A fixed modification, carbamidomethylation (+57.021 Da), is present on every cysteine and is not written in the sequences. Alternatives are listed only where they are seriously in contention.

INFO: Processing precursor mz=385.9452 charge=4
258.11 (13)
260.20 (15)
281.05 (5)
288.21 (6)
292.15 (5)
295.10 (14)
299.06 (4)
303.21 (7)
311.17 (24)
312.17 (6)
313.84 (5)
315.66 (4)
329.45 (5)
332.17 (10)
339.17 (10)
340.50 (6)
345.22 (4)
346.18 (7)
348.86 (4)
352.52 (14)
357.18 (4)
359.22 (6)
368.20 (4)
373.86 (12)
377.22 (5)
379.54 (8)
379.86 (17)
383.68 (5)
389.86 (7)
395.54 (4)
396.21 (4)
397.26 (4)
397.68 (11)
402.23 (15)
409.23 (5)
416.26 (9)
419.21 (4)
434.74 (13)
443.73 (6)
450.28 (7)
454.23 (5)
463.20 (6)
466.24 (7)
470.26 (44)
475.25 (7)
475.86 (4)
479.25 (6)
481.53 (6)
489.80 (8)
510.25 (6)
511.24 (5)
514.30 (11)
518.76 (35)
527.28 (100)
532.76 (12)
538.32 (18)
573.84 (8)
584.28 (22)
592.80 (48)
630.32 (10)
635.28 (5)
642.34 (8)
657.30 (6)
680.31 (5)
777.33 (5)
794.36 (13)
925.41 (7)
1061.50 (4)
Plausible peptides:
#1 EGAVMNADRAEHLK | very strong
Molecular formula: C63H105N21O22S
Explained intensity: 45%
Backbone bonds with an ion: 8 of 13
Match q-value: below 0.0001
From protein: N-succinylornithine carbamoyltransferase (argF, Q1D265)
Neutral mass: 1539.752 Da
Annotation: 258.11 b3, 260.20 y2, 313.84 y8^3, 339.17 b4-H2O, 357.18 b4, 377.22 y6^2, 395.54 y10^3, 397.26 y3, 434.74 y7^2, 470.26 y8^2, 518.76 y9-NH3^2, 527.28 y9^2, 584.28 y10-NH3^2, 592.80 y10^2, 642.34 y11^2

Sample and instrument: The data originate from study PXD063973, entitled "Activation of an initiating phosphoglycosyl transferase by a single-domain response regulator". This one is from Myxococcus xanthus DK 1622. Experimental condition: strain: DK1622 background; material: cells. The proteins underwent trypsin digestion. MS2 spectra: HCD, acquired on Orbitrap Exploris 480.